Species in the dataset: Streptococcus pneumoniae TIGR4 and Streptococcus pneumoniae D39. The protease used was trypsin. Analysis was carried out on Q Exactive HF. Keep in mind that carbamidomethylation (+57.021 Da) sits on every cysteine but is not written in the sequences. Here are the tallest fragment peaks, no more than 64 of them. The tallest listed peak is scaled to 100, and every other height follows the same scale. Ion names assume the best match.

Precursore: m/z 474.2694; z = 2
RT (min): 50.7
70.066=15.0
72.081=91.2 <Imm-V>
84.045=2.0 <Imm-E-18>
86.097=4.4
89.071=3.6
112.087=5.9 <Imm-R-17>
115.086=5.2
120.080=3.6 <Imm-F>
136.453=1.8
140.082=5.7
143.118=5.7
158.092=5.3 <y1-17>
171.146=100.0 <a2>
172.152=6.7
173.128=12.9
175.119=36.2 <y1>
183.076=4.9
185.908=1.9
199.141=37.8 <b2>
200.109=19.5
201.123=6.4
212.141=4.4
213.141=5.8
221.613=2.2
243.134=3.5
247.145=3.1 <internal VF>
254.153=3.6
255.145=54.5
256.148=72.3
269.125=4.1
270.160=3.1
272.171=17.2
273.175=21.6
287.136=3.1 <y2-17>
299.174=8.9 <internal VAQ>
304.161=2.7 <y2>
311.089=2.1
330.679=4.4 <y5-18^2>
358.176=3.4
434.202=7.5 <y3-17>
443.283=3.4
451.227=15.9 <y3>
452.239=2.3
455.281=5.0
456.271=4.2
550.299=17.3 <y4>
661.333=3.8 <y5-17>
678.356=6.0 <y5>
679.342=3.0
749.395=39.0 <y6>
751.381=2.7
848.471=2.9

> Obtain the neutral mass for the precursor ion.
946.524 Da, from (m/z − 1.00728) × 2.

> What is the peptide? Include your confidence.
- VVAQVFER - secure

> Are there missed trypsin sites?
None present.